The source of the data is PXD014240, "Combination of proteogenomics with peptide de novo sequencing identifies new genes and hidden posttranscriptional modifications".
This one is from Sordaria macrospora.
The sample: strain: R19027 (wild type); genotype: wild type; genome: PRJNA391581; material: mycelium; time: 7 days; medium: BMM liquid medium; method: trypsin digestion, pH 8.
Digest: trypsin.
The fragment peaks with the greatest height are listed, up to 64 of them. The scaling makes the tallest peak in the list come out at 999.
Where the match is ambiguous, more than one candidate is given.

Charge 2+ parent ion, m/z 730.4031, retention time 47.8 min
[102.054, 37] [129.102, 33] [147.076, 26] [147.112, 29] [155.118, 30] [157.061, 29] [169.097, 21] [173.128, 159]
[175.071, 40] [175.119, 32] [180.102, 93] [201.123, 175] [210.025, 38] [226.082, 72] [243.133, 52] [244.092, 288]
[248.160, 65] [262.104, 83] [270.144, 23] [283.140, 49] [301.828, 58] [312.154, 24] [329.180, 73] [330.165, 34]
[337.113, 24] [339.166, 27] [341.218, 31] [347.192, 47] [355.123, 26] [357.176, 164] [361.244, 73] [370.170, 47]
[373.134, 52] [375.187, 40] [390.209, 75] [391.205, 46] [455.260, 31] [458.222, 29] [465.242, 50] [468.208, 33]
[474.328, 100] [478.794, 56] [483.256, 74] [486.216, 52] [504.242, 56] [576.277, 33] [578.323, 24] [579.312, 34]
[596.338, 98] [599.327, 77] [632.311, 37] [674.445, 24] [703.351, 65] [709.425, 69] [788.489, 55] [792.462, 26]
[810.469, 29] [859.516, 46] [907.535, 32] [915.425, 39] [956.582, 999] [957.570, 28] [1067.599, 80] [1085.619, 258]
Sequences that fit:
#1 SSSIEPANSIILTK - 0.99
Elemental formula: C63H110N16O23; Calculated mass: 1458.7930 Da; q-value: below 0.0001; Cleavage: one end was not made by the enzyme; Order not shown by the fragments: S9-I10
Peak annotations:
y9	956.582
b3-H2O	244.092
y10	1085.619
internal SI	201.123
b4-H2O	357.176
internal SI-CO	173.128
y4	474.328
internal PANSII	596.338
b3	262.104
y10-H2O	1067.599
internal PANSI	483.256
y3	361.244
y2	248.160
y9^2	478.794
y7	788.489
internal IE	243.133
b5-H2O	486.216
internal PAN	283.140
internal PANS	370.170
a4	347.192
y8	859.516
b2	175.071
b4	375.187
imm(E)	102.054
internal SIE	330.165
y1-H2O	129.102
y1	147.112
b2-H2O	157.061
a2	147.076
internal SIE-H2O	312.154
y6	674.445
internal PA	169.097